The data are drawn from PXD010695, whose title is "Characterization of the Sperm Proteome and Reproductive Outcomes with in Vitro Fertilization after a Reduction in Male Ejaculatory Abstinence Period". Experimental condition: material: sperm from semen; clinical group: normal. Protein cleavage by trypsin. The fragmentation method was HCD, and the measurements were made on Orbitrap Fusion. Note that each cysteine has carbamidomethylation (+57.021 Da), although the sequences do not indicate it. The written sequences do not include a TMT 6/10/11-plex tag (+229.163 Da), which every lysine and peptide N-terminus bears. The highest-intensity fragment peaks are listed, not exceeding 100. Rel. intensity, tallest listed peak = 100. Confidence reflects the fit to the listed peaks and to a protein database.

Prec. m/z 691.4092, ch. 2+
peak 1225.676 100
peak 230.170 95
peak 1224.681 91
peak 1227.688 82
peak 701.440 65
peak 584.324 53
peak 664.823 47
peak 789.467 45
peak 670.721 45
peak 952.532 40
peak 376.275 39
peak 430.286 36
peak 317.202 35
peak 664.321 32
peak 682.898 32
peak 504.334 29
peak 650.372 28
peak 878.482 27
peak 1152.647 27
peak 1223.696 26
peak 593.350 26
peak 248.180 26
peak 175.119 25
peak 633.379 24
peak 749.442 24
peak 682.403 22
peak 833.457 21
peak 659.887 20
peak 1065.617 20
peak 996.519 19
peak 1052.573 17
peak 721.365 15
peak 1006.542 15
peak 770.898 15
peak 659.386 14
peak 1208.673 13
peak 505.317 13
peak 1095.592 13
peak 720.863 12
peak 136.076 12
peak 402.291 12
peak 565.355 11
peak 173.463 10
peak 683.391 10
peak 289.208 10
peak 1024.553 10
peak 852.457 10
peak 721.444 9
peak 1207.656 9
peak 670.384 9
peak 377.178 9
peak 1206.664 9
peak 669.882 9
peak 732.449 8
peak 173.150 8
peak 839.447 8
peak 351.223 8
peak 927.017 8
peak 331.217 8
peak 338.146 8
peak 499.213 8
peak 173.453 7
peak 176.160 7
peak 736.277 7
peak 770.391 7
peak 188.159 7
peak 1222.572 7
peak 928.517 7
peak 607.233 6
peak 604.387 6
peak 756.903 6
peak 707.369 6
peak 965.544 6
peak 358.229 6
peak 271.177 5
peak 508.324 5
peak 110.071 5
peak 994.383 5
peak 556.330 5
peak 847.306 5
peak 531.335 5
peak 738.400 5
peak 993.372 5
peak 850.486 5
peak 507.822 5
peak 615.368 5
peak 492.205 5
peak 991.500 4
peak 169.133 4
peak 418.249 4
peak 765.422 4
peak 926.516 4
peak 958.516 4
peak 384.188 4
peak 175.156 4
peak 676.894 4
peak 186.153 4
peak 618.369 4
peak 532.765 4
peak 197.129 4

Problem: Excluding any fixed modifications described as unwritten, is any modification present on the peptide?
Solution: No modification to report.

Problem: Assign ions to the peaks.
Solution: 376.275 (y1); 504.334 (y2); 633.379 (y3); 732.449 (y4); 789.467 (y5); 952.532 (y6); 1065.617 (y7); 317.202 (b1); 430.286 (b2); 593.350 (b3); 650.372 (b4); 749.442 (b5); 878.482 (b6); 1006.542 (b7); 615.368 (y3-H2O); 289.208 (a1); 402.291 (a2); 565.355 (a3); 721.444 (a5); 850.486 (a6); 682.403 (p-H2O++); 682.898 (p-NH3++); 136.076 (immonium Y); 230.170 (tag ion)

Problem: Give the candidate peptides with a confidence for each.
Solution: SLYGVEQK
Match confidence: confident
Alternative assignments: n/a
Another precursor seems to contribute: TSISSQYVIR, 2+, precursor 691.90. Ions: 175.119 (y1); 418.249 (b2); 531.335 (b3); 618.369 (b4); 765.422 (y6); 833.457 (b6); 852.457 (y7); 965.544 (y8); 996.519 (b7); 1052.573 (y9); 1095.592 (b8); 1208.673 (b9)